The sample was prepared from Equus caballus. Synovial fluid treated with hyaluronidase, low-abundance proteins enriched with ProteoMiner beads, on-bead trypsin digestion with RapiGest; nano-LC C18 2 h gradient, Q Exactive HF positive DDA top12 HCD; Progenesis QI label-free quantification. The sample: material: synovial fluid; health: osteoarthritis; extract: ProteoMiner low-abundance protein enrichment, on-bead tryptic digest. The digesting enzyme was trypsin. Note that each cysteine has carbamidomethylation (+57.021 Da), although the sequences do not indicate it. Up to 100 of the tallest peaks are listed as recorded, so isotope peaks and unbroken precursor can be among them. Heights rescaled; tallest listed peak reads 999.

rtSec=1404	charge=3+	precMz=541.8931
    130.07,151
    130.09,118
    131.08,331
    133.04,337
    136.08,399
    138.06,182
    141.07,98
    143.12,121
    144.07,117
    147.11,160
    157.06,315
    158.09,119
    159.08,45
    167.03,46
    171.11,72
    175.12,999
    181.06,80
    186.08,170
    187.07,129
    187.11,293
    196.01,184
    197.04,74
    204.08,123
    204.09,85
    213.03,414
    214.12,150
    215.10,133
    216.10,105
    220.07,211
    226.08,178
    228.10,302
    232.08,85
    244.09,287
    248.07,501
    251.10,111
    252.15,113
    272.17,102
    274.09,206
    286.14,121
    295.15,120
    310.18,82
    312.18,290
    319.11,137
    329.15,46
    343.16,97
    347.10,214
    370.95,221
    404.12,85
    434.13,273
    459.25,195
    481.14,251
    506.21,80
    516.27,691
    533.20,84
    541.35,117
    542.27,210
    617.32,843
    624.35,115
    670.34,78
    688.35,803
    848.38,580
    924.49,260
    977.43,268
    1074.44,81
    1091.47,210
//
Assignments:
TG-CO internal 131.08
Imm-C(cam) 133.04
TG-H2O internal 141.07
y1-NH3+ 158.09
TG internal 159.08
y1+ 175.12
AD internal 187.07
DV-CO internal 187.11
CA-CO internal 204.08
VN internal 214.12
DV internal 215.10
NE-CO internal 216.10
a2+ 220.07
NE-H2O internal 226.08
CA internal 232.08
NE internal 244.09
b2+ 248.07
ADV internal 286.14
y2-NH3+ 295.15
y2+ 312.18
b3+ 319.11
DVN internal 329.15
VNE internal 343.16
CAD internal 347.10
NEC internal 404.12
b4+ 434.13
y3+ 459.25
y4+ 516.27
b5+ 533.20
y5+ 617.32
y6-H2O+ 670.34
y6+ 688.35
y7+ 848.38
y8+ 977.43
y9-NH3+ 1074.44
y9+ 1091.47
Assignment: SCADVNECATGFHR [0.99]
PTMs: only the fixed ones
Precursor mass error: +0.6 ppm
Explained intensity: 66%
Backbone bonds with an ion: 12 of 13
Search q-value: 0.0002
Protein: Nidogen 2 (NID2, F6VYL1)
Residues: 813-826
Precursor neutral mass: 1622.657 Da
Residues whose order the peaks leave open: S1-C2